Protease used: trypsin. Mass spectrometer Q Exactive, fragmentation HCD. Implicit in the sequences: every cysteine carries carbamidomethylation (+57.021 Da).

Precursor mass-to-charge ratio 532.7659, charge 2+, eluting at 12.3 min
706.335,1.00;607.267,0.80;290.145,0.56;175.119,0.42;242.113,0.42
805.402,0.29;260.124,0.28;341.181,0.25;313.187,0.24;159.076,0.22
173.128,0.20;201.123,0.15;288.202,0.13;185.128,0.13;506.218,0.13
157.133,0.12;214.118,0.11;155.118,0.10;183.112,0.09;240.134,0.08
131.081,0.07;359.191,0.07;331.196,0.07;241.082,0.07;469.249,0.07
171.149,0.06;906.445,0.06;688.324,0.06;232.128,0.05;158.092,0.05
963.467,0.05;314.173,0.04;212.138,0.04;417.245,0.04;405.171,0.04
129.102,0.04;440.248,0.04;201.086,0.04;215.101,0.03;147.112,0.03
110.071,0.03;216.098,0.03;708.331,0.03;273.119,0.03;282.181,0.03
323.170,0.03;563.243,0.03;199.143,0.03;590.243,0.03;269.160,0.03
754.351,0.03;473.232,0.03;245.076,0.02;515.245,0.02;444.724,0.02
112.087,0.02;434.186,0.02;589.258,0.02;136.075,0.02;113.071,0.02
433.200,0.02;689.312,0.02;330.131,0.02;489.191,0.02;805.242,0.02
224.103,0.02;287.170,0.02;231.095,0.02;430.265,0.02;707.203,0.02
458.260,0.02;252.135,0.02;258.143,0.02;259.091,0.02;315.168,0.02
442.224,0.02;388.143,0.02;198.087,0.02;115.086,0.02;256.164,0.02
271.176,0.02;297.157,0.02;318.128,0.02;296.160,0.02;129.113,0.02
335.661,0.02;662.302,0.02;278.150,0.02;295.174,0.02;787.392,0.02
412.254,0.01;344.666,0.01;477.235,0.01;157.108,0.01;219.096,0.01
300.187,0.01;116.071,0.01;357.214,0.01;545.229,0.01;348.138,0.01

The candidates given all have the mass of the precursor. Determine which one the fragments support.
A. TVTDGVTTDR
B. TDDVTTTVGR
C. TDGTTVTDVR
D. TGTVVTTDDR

TGTVVTTDDR, option D.

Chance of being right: 99%
Labelled peaks: 112.087 immonium R-NH3, 129.113 immonium R, 131.081 a(2)+, 157.108 y(1)-H2O+, 158.092 y(1)-NH3+, 159.076 b(2)+, 171.149 int. VV-CO, 173.128 int. TV-CO, 175.119 y(1)+, 183.112 int. TV-H2O, 199.143 int. VV, 201.123 int. TV, 232.128 a(3)+, 240.134 int. GTV-H2O, 242.113 b(3)-H2O+, 258.143 int. GTV, 260.124 b(3)+, 273.119 y(2)-NH3+, 290.145 y(2)+, 318.128 int. TTD, 331.196 a(4)+, 341.181 b(4)-H2O+, 344.666 y(6)-H2O++, 357.214 int. GTVV, 359.191 b(4)+, 388.143 y(3)-NH3+, 405.171 y(3)+, 430.265 a(5)+, 440.248 b(5)-H2O+, 444.724 y(8)-H2O++, 458.260 b(5)+, 473.232 y(9)-H2O++, 489.191 y(4)-NH3+, 506.218 y(4)+, 589.258 y(5)-H2O+, 590.243 y(5)-NH3+, 607.267 y(5)+, 688.324 y(6)-H2O+, 689.312 y(6)-NH3+, 706.335 y(6)+, 787.392 y(7)-H2O+, 805.402 y(7)+, 906.445 y(8)+, 963.467 y(9)+